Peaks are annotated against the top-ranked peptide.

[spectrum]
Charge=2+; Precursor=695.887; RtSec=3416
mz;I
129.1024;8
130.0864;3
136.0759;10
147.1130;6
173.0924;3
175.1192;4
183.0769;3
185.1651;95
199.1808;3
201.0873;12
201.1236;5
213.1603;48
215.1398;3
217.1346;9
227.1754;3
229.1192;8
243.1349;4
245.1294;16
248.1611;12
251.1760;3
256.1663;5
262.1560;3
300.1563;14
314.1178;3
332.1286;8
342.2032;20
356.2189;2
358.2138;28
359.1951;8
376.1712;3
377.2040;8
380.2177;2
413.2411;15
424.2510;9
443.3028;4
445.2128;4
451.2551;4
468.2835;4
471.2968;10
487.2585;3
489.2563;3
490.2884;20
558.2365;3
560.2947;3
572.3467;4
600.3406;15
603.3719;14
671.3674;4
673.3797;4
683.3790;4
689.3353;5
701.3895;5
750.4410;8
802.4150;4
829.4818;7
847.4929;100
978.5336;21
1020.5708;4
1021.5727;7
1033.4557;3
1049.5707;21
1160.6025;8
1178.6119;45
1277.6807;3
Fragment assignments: -
Candidate: unidentified
Measured neutral mass: 1389.759 Da

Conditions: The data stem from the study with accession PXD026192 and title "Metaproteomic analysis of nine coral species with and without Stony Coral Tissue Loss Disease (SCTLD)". Recorded for this sample: organism: Pseudodiploria clivosa; material: coral nubbin (tissue with skeleton). Cleaved with trypsin. The measurements were made on Orbitrap Fusion Lumos.